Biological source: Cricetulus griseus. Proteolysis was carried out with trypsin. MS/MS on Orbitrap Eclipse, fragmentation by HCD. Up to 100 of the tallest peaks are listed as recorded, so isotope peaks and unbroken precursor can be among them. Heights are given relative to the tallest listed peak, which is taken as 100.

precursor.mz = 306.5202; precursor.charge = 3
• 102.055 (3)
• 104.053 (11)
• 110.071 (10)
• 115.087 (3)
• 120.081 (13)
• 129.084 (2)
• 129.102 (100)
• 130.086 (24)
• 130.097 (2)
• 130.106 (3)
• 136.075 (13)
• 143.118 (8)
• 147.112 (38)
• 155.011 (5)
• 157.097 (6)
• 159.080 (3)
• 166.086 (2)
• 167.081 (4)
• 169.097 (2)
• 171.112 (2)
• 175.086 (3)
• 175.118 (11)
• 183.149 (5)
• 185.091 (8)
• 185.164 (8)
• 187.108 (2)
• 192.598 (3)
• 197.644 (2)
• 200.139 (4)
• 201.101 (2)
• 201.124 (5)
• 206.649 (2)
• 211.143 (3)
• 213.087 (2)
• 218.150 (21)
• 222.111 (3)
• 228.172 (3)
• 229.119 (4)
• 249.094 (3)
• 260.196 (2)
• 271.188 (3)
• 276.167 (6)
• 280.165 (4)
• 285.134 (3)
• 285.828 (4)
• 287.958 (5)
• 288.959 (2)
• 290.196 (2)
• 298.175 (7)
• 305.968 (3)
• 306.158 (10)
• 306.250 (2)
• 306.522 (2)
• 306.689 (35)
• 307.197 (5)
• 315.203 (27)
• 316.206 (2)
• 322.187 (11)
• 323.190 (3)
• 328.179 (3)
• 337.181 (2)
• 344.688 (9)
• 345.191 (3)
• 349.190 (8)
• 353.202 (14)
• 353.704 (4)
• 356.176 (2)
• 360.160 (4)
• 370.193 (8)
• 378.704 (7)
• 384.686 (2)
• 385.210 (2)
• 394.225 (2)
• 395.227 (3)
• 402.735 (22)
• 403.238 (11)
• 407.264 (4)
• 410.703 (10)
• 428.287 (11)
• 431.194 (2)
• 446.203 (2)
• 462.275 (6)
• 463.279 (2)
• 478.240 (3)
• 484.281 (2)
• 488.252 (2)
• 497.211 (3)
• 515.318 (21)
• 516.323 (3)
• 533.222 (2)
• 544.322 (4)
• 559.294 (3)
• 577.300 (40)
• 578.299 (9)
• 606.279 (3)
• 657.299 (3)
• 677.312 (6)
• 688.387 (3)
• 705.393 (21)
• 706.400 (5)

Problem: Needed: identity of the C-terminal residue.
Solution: Lysine, K.

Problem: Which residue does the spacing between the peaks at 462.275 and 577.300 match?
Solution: The residue matching the gap of 115.025 is aspartate (D), residue mass 115.027.

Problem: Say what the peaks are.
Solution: y1 +K 147.11 | y2 +A 218.15 | y3 +M 349.19 | y4 +L 462.28 | y5 +D 577.30 | y6 +K 705.39 | y6^2 353.20 | y7^2 +V 402.74 | y1-H2O 129.10 | y1-NH3 130.09 | y2-H2O 200.14 | y2-NH3 201.12 | y5-H2O 559.29 | y6-NH3^2 344.69 | y7-NH3^2 394.23 | a2 185.16 | precursor^3 306.52 | int DLM 360.16 | int DLMA 431.19 | int KDLM 488.25 | imm. M 104.05 | y1-H2O M+1 130.11 | y6-NH3^2 M+1 345.19 | y6^2 M+1 353.70 | y7^2 M+1 403.24 | y4 M+1 463.28 | y5 M+1 578.30 | y6 M+1 706.40

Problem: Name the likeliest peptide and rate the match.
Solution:
1. IVKDLMAK	very strong, 99%

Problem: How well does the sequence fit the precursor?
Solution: That is an error of -3.0 ppm, since the calculated m/z is 306.5211.